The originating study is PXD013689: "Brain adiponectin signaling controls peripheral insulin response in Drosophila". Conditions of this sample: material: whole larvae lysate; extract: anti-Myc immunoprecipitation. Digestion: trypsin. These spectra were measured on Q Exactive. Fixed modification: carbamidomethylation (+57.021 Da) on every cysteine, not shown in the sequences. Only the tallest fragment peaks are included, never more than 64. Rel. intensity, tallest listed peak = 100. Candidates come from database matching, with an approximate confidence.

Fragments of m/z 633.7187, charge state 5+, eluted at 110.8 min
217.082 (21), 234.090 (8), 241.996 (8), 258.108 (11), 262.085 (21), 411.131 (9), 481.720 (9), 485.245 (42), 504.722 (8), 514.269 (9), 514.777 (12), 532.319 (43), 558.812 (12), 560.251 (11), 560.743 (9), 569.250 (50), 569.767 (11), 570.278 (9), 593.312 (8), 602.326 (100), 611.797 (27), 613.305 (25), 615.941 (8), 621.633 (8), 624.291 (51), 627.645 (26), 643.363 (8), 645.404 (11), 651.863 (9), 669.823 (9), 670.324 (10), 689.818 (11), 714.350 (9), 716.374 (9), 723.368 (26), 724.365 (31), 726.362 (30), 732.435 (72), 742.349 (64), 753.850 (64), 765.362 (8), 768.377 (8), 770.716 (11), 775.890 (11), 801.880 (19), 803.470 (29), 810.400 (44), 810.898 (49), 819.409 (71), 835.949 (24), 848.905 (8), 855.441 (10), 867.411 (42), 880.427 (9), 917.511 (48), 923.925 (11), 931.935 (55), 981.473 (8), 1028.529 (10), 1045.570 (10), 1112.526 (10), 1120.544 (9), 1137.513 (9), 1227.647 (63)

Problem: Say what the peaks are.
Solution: 532.319 -> y5 | 645.404 -> y6 | 732.435 -> y7 | 803.470 -> y8 | 917.511 -> y9 | 1045.570 -> y10 | 558.812 -> y11^2 | 602.326 -> y12^2 | 651.863 -> y13^2 | 716.374 -> y14^2 | 770.716 -> y22^3 | 485.245 -> b4 | 613.305 -> b5 | 742.349 -> b6 | 855.441 -> b7 | 1112.526 -> b10 | 689.818 -> b12^2 | 753.850 -> b13^2 | 810.400 -> b14^2 | 867.411 -> b15^2 | 931.935 -> b16^2 | 621.633 -> b16^3 | 981.473 -> b17^2 | 1028.529 -> y10-NH3 | 514.777 -> y10-NH3^2 | 593.312 -> y12-H2O^2 | 801.880 -> b14-NH3^2 | 714.350 -> a6 | 258.108 -> int. EQ | 810.898 -> b14^2 M+1

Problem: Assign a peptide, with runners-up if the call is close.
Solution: RQAEQELADAHEQLNEVSAQNASISAAKR
Probability correct: 0.99